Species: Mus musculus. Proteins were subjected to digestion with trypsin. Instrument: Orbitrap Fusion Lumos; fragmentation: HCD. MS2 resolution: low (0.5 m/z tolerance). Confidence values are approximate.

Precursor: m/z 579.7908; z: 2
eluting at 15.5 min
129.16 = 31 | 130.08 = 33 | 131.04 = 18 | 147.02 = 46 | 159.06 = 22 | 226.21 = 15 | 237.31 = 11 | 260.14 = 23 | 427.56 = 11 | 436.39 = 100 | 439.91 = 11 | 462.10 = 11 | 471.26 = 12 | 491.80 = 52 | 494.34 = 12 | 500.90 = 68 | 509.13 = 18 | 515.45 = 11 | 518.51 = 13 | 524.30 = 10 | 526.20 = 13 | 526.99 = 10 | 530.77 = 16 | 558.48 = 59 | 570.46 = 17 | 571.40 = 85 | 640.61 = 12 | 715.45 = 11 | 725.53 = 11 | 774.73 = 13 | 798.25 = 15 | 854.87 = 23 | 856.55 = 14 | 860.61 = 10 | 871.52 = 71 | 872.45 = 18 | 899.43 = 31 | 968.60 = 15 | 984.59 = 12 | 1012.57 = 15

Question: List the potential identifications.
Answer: [+43.0058]-DEPQRETLK
Estimated confidence: 0.85

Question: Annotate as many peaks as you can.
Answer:
y1-H2O: 129.16
y1-NH3: 130.08
y1: 147.02
b1: 159.06
y2 or a2: 260.14
y7^2: 436.39
y8^2: 500.90
b6: 798.25
y7: 871.52
y7 13C: 872.45
b7: 899.43
b8: 1012.57

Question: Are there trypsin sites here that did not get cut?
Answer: Missed sites: 1, after R5.

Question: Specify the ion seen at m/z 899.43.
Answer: The ion at m/z 899.43 is b7, corresponding to the first 7 residues (DEPQRET), charge 1+.

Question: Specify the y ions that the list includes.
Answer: y1, y7 and y8.

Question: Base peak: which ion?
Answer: Ion: y7^2. m/z: 436.39. Corresponds to the last 7 residues (PQRETLK), charge 2+.